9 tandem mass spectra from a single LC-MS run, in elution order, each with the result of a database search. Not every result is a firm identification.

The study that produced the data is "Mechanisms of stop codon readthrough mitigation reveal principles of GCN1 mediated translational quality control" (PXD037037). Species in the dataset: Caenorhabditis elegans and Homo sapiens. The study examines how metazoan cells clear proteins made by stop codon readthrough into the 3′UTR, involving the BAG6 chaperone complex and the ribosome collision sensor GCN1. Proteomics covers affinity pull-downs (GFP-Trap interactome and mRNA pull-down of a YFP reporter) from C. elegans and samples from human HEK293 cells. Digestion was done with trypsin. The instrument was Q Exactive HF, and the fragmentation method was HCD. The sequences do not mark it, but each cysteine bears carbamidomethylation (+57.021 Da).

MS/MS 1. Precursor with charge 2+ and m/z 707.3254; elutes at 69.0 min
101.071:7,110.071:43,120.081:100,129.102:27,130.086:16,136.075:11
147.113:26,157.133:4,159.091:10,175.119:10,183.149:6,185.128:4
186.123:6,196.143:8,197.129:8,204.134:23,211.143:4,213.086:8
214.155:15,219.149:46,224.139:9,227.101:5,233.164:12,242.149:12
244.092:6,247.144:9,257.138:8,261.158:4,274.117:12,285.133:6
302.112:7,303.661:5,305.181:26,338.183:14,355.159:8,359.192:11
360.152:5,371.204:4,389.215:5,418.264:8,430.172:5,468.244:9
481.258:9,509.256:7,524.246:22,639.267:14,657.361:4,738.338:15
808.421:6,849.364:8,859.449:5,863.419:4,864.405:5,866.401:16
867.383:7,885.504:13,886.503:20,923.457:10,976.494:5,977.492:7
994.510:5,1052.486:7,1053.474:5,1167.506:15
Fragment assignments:
- Imm-Q, 101.07
- Imm-F, 120.08
- Imm-Y, 136.08
- Imm-W, 159.09
- y1, 175.12
- a2, 219.15
- b2, 247.14
- y2, 338.18
- int. N[Deamidated]WQ, 430.17
- y4, 524.25
- y5, 639.27
- y6, 738.34
- y7, 866.40
- y8, 1052.49
- y9, 1167.51
Candidate: FVN[Deamidated]WQVDGEYR
Confidence: 95%

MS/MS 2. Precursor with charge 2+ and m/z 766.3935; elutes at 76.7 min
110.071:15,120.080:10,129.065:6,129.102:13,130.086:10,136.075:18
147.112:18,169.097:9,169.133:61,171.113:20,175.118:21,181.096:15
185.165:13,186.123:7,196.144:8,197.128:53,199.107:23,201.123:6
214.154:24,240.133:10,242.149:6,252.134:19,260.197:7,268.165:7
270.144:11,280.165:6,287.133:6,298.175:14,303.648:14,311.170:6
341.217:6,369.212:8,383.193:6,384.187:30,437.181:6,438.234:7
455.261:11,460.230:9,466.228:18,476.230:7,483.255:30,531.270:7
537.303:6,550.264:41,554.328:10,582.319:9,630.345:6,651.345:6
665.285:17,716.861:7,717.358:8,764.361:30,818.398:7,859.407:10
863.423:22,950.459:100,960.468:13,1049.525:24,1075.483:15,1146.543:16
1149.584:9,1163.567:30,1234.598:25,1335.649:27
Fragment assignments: none
Candidate: unidentified

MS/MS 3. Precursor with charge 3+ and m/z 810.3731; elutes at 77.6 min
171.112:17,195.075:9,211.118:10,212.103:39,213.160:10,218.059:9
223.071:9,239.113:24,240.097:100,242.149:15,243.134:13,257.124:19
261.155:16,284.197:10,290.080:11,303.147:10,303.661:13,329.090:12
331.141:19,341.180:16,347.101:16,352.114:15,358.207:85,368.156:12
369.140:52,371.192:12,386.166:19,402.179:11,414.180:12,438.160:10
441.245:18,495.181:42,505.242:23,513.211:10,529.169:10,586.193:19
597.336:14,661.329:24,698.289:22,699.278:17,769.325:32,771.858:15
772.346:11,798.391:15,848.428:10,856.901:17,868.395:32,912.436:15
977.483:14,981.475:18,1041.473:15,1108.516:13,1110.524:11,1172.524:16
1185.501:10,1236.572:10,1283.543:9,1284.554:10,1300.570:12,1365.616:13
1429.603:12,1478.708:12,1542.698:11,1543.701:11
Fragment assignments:
- int. GI, 171.11
- int. PN, 212.10
- int. VL, 213.16
- int. CG, 218.06
- b2-H2O, 239.11
- b2-NH3, 240.10
- int. GIA, 242.15
- int. LE, 243.13
- b2, 257.12
- y2, 261.16
- int. IAV, 284.20
- int. EC, 290.08
- int. ECG-H2O, 329.09
- int. CGI, 331.14
- y3-NH3, 341.18
- int. ECG, 347.10
- y3, 358.21
- b3-H2O, 368.16
- b3-NH3, 369.14
- int. LEQ, 371.19
- b3, 386.17
- int. CGIA, 402.18
- y4-CH4SO, 441.25
- y4, 505.24
- b4-NH3, 529.17
- b5-NH3, 586.19
- y6-CH4SO, 597.34
- y6, 661.33
- b6-H2O, 698.29
- b6-NH3, 699.28
- b7-H2O, 769.33
- y13++, 771.86
- y7, 798.39
- y15++, 856.90
- b8-H2O, 868.40
- y8, 912.44
- y9-CH4SO, 977.48
- b9-H2O, 981.48
- y9, 1041.47
- y10-CH4SO, 1108.52
- b10-H2O, 1110.52
- y10, 1172.52
- y11-CH4SO, 1236.57
- y11-NH3, 1283.54
- y11-NH3 isotope, 1284.55
- y11, 1300.57
- y12-CH4SO, 1365.62
- y12, 1429.60
- y13-CH4SO, 1478.71
- y13, 1542.70
- y13 isotope, 1543.70
Candidate: QQECGIAVLEQMENHGVM[Oxidation]PNK isolated at M+1
Confidence: 99%

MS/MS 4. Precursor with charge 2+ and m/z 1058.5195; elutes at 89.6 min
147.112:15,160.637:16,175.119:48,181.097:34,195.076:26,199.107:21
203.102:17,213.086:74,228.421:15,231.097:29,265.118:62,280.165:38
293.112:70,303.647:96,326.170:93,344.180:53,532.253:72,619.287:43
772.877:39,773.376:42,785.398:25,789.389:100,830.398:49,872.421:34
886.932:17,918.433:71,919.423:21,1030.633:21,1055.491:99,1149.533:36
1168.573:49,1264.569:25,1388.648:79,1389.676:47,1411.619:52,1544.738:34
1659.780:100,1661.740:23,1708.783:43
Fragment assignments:
- y1, 175.12
- a2, 203.10
- b2-H2O, 213.09
- b2, 231.10
- b3-H2O, 326.17
- b3, 344.18
- y4, 532.25
- y5, 619.29
- y14++, 772.88
- y14++ isotope, 773.38
- b8, 785.40
- y7, 789.39
- y15++, 830.40
- y16++, 886.93
- y8, 918.43
- y9, 1055.49
- y10, 1168.57
- y12, 1388.65
- y14, 1544.74
- y15, 1659.78
Candidate: ETLLN[Deamidated]GVGYLHEGLSPMER
Confidence: 99%

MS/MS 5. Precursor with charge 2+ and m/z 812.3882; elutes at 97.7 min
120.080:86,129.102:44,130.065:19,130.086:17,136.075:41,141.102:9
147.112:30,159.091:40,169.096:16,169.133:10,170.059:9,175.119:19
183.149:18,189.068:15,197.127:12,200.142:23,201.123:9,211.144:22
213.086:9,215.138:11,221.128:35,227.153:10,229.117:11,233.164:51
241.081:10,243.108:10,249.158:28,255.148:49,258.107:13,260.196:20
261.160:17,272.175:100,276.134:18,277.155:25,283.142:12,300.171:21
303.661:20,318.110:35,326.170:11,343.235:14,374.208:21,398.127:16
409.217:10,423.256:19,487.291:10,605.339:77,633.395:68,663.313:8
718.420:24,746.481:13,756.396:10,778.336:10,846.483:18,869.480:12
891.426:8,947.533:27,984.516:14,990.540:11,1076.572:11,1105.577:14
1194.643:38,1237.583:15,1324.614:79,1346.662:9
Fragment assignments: none
Candidate: no peptide assigned

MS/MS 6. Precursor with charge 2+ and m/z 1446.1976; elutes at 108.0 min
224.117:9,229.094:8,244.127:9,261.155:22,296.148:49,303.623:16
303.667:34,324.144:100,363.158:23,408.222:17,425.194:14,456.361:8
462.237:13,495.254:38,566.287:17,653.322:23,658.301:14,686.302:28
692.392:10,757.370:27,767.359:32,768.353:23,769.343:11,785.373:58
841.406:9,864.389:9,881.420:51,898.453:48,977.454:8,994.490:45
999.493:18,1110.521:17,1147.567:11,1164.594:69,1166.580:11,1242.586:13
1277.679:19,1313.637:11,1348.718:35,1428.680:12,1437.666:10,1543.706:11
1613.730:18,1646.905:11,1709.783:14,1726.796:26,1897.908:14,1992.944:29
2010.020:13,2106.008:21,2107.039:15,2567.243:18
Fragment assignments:
- int. NN, 229.09
- y2-NH3, 244.13
- y2, 261.16
- a2, 296.15
- b2, 324.14
- y3, 408.22
- b3, 425.19
- y4, 495.25
- y5, 566.29
- y6, 653.32
- b5, 686.30
- a6, 757.37
- y7, 767.36
- b6-NH3, 768.35
- b6, 785.37
- y8-NH3, 864.39
- y8, 881.42
- b7, 898.45
- y9-NH3, 977.45
- y9, 994.49
- b8, 999.49
- b9-H2O, 1110.52
- y11-NH3, 1147.57
- y11, 1164.59
- b10, 1242.59
- y12, 1277.68
- b11, 1313.64
- y13, 1348.72
- b14, 1613.73
- b15-NH3, 1709.78
- b15, 1726.80
- y19, 1992.94
- b18, 2010.02
- y20, 2106.01
- b19-NH3, 2107.04
- y24, 2567.24
Candidate: HWTNFVITENANDAIGILNNSASFNK isolated at M+1
Confidence: 90%

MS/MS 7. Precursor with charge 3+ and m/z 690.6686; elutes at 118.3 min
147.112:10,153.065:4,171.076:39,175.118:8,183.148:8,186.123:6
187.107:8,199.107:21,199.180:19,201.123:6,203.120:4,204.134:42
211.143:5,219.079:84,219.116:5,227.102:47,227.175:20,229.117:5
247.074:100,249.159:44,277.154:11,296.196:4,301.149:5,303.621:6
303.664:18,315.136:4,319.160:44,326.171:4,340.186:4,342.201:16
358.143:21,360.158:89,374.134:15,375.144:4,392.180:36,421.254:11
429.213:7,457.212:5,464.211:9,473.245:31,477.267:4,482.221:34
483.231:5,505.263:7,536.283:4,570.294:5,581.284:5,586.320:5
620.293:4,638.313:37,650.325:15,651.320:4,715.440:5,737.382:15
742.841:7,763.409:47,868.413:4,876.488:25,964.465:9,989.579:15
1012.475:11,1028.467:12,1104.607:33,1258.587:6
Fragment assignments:
- y1, 147.11
- int. LP-CO, 183.15
- y2-H2O, 186.12
- y2-NH3, 187.11
- int. PE-CO, 199.11
- int. II-CO, 199.18
- y2, 204.13
- int. LP, 211.14
- a2, 219.08
- int. PE, 227.10
- int. II, 227.18
- b2, 247.07
- y3-H2O, 301.15
- y3, 319.16
- int. LPE, 340.19
- b3, 360.16
- int. PEM[Oxidation], 374.13
- y4-H2O, 464.21
- b4, 473.25
- y4, 482.22
- b5, 586.32
- y6, 638.31
- y7, 737.38
- y14++, 742.84
- y8, 868.41
- y10, 1012.48
- y12, 1258.59
Candidate: DMIILPEM[Oxidation]VGSMVGVYN[Deamidated]GK
Confidence: 75%
Could also be: DMIILPEMVGSM[Oxidation]VGVYN[Deamidated]GK - 25%
The site of the modification is ambiguous.

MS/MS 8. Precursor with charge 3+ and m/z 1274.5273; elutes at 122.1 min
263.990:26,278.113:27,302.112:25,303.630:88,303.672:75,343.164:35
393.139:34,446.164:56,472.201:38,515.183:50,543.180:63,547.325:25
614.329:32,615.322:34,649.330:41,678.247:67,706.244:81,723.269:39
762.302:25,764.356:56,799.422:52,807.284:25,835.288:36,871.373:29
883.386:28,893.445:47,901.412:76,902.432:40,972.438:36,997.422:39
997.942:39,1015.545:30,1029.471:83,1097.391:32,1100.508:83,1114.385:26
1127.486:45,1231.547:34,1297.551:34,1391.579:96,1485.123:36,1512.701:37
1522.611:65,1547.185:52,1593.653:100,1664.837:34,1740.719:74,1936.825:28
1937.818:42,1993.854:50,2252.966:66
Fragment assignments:
- int. NY, 278.11
- int. WD, 302.11
- int. DNY, 393.14
- b4, 446.16
- int. DINE, 472.20
- b5-NH3, 543.18
- y6, 649.33
- b6-NH3, 706.24
- b6, 723.27
- y7, 764.36
- b7-NH3, 835.29
- y8, 901.41
- y10, 1029.47
- y11, 1100.51
- y12, 1231.55
- y24++, 1297.55
- y13, 1391.58
- y14, 1522.61
- y15, 1593.65
- y16, 1740.72
- y18, 1936.83
- y18 isotope, 1937.82
- y19, 1993.85
Candidate: SGWDNYEFDINEVEEGPVFAMCMAGAHDQATMAK isolated at M+1
Confidence: 80%
Could also be: SGWDNYEFDIN[Deamidated]EVEEGPVFAMCMAGAHDQATMAK - 5%; other - 15%
The 1 Da shift has two readings: isotope or deamidation.

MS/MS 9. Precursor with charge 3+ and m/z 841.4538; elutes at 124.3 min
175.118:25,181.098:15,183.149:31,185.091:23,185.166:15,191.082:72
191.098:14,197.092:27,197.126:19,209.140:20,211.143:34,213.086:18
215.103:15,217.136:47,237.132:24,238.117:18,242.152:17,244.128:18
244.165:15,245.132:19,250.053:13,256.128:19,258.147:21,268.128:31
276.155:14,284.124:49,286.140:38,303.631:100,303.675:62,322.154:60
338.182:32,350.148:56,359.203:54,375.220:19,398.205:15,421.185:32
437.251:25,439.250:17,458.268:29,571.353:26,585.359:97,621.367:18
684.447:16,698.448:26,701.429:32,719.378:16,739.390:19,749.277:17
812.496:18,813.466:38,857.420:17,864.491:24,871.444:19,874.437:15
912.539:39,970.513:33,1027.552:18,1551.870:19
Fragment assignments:
- int. PSA-H2O, 238.12
- int. PSA, 256.13
- y2-H2O, 258.15
- y2, 276.16
- a2, 322.15
- int. TVH, 338.18
- b2, 350.15
- y3, 375.22
- b3, 421.19
- int. TVHV, 437.25
- int. DIPI, 439.25
- y5, 585.36
- y6, 698.45
- y14-NH3++, 719.38
- y7, 813.47
- b7, 871.44
- y8, 912.54
- b8, 970.51
Candidate: YWAITVHVPMPSAGVVDIPIVEK isolated at M+1
Confidence: 90%